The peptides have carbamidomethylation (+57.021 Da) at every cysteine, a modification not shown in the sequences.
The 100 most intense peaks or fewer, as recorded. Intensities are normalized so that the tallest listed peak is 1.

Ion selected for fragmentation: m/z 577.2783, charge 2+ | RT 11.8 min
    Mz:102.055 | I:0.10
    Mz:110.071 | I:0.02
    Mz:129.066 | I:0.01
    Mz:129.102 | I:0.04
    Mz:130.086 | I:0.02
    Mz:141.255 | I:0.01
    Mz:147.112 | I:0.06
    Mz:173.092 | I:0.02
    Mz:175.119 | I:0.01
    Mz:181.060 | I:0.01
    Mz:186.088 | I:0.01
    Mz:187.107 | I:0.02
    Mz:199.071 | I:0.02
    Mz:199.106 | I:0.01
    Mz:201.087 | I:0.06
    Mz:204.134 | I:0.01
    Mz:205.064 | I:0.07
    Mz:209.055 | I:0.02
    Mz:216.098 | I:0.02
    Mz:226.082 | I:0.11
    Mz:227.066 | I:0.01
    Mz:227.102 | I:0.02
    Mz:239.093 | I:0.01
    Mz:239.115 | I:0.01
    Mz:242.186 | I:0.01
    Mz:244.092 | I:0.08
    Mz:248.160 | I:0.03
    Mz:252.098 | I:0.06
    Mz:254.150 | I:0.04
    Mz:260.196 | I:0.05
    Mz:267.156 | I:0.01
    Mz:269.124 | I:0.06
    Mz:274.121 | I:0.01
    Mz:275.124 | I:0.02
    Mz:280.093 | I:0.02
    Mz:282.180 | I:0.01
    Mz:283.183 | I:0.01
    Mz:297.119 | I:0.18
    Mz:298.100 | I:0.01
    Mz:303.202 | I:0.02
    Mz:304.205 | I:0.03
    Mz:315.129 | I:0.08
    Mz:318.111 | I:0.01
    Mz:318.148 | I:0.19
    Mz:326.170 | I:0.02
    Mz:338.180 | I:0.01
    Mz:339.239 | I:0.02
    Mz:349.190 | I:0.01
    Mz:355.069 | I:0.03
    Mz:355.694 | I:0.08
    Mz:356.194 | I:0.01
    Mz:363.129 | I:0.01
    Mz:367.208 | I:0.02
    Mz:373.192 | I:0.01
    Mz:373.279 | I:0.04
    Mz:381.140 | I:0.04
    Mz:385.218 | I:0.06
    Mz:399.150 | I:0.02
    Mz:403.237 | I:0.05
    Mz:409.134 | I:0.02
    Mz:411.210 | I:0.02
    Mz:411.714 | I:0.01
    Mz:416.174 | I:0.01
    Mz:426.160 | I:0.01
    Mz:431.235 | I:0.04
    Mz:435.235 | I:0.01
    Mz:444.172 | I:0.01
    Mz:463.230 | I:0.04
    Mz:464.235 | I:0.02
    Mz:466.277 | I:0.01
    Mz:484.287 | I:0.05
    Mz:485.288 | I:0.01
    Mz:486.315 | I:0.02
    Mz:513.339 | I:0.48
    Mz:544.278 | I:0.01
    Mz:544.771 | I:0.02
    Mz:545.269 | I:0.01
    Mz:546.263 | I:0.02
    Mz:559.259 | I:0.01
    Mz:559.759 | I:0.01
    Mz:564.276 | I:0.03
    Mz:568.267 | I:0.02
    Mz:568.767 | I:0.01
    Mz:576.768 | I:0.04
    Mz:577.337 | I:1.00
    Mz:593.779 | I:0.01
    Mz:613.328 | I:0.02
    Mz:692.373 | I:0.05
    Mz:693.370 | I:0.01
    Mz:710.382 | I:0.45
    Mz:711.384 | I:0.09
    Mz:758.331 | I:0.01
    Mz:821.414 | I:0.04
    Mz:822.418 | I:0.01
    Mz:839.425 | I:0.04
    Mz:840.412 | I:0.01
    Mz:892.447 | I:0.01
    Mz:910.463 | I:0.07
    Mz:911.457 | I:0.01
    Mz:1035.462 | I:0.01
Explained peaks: 102.055: a1, 110.071: H immonium, 129.102: y1-H2O, 130.086: y1-NH3, 147.112: y1, 173.092: internal AE-CO, 186.088: internal NA, 199.106: internal EP-CO, 201.087: internal AE, 216.098: a2, 226.082: b2-H2O, 227.066: b2-NH3, 227.102: internal EP, 239.115: internal HT, 244.092: b2, 248.160: y2, 297.119: b3-H2O, 298.100: b3-NH3, 315.129: b3, 326.170: internal PEV, 338.180: internal VHT, 355.694: y6^2, 356.194: y6^2 isotope, 367.208: y3-H2O, 385.218: y3, 411.210: y7-H2O^2, 411.714: y7-H2O^2 isotope, 416.174: a4, 426.160: b4-H2O, 444.172: b4, 463.230: internal PEVH, 464.235: internal PEVH isotope, 466.277: y4-H2O, 484.287: y4, 485.288: y4 isotope, 564.276: internal PEVHT, 568.267: p-H2O^2, 568.767: p-H2O^2 isotope, 613.328: y5, 692.373: y6-H2O, 693.370: y6-H2O isotope, 710.382: y6, 711.384: y6 isotope, 821.414: y7-H2O, 822.418: y7-H2O isotope, 839.425: y7, 892.447: y8-H2O, 910.463: y8
Best match: ENAEPEVHTK, 99%
Mods: none
Mass error: +0.8 ppm
Share of listed intensity explained: 44%
Bonds covered: 8 of 9
Source protein: Uncharacterized protein (AXG93_2381s1380, A0A176VQ56)
Location: 4058-4067
Organism: Marchantia polymorpha

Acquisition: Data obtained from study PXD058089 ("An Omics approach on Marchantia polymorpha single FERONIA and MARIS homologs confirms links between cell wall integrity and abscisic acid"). Sample species: Marchantia polymorpha. Thalli with rhizoids ground, urea/DTT extraction, chloroform-methanol precipitation, trypsin digest; pooled library SCX StageTip fractionation; EASY-nLC 1200 C18 nanoLC, Q Exactive Plus, data-dependent Top15 HCD. Sample details: run type: fraction series; material: thallus with rhizoids; pooled conditions: Tak-1, Tak-2, Mpfer-1, Mpmri-1; extract: strong cation exchange fractionation; fraction: SCX fraction 6. Digestion of the proteins employed trypsin. Setup: Q Exactive Plus, HCD.